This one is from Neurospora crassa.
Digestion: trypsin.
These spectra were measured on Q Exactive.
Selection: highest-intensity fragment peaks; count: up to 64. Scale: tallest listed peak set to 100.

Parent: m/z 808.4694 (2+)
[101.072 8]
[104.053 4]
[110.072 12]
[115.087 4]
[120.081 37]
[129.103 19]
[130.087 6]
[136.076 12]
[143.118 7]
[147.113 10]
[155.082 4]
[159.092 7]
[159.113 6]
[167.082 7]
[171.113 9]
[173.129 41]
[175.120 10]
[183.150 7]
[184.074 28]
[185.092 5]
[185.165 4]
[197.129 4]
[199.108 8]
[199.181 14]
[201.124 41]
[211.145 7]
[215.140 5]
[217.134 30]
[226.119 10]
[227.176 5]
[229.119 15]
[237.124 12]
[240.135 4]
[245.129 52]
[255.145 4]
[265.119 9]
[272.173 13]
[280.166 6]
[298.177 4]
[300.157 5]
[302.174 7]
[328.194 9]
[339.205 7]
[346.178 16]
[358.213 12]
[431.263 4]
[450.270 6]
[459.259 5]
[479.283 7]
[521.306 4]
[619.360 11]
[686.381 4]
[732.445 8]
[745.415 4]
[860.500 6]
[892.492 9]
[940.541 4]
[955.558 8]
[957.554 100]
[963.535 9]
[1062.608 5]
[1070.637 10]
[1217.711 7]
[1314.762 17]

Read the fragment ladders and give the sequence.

Precursor m/z 808.4694, charge 2+, neutral mass 1614.924 Da.

Series: y; read from: C-terminus; start: water plus a proton (19.018):
y1 175.120: +156.102 = R
y2 272.173: +97.053 = P
y ion 619.360: +347.187 = an unassigned stretch
y ion 732.445: +113.085 = L/I
y ion 860.500: +128.055 = Q
y ion 957.554: +97.054 = P
y ion 1070.637: +113.083 = L/I
y ion 1217.711: +147.074 = F
y ion 1314.762: +97.051 = P
Between the last y ion and the whole peptide (MH+): 301.17 = an unassigned stretch

b series read N-terminus first; origin at a proton (1.007):
b2 201.124: +200.117 = possibly L/I + S, or T + V
b3 302.174: +101.050 = T

Together the steps give <200.117>TPFLPQL<347.187>PR, with each open stretch written as its mass. Leu and Ile weigh the same, so both are written L.

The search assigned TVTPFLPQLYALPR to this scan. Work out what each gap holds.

200.117: TV, 200.116 by calculation
347.187: YAL, 347.185 by calculation
Peptide mass: 1614.913 Da (calculated).

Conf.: 0.90
What each peak is: y8 at 957.554, PF internal at 245.129, a2 at 173.129, b2 at 201.124, Imm-F at 120.081, PF-CO internal at 217.134, y11 at 1314.762, TPF internal at 346.178, y2 at 272.173, Imm-Y at 136.076, PFL internal at 358.213, y5 at 619.360, y1 at 175.120, PQ internal at 226.119, y9 at 1070.637, TP-CO internal at 171.113, y6 at 732.445, Imm-Q at 101.072, TP internal at 199.108, y10 at 1217.711, LP-CO internal at 183.150, LPQ internal at 339.205, y8²⁺ at 479.283, LP internal at 211.145, b3 at 302.174, VTP-H2O internal at 280.166, y7 at 860.500, TPFL internal at 459.259, VTP internal at 298.177, y8-NH3 at 940.541, y2-NH3 at 255.145